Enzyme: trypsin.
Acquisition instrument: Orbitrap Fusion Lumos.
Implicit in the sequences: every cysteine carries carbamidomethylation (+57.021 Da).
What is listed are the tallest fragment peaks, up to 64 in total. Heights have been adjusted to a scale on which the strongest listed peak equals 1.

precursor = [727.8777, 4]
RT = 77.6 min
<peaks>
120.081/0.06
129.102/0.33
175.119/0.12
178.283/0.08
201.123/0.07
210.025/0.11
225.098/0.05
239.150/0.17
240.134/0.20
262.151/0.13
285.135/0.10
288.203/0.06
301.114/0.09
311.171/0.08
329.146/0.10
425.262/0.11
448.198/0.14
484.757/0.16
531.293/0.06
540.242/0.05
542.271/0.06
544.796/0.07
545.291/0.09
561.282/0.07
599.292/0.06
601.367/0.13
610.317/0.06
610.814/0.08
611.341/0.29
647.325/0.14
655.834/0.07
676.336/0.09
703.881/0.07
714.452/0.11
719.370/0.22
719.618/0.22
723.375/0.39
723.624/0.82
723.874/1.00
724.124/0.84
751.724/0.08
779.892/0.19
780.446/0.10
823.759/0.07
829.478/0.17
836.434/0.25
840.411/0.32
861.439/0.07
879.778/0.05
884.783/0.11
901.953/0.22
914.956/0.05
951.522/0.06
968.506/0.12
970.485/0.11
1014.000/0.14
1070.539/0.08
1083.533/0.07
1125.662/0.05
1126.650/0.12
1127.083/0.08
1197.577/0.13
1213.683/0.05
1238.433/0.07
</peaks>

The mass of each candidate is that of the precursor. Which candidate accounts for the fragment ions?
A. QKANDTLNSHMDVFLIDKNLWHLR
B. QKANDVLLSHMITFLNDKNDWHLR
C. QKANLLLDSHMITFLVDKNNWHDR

Result: B, QKANDVLLSHMITFLNDKNDWHLR.

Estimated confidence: high
Explained peaks: 175.119 y1, 288.203 y2, 425.262 y3, 611.341 y4, 840.411 y6, 968.506 y7, 484.757 y7²⁺, 1083.533 y8, 542.271 y8²⁺, 1197.577 y9, 599.292 y9²⁺, 655.834 y10²⁺, 779.892 y12²⁺, 836.434 y13²⁺, 901.953 y14²⁺, 970.485 y15²⁺, 647.325 y15³⁺, 1014.000 y16²⁺, 676.336 y16³⁺, 1070.539 y17²⁺, 1127.083 y18²⁺, 751.724 y18³⁺, 884.783 y22³⁺, 239.150 b2-H2O, 240.134 b2-NH3, 120.081 b2-H2O²⁺, 311.171 b3-NH3, 540.242 b5-NH3, 951.522 b9-H2O, 544.796 b10-H2O²⁺, 545.291 b10-NH3²⁺, 610.317 b11-H2O²⁺, 610.814 b11-NH3²⁺, 723.375 p-H2O⁴⁺, 723.624 p-NH3⁴⁺, 201.123 internal LS, 225.098 internal SH, 301.114 internal AND, 329.146 internal NDV, 723.874 p-NH3⁴⁺ M+1, 724.124 p-NH3⁴⁺ M+2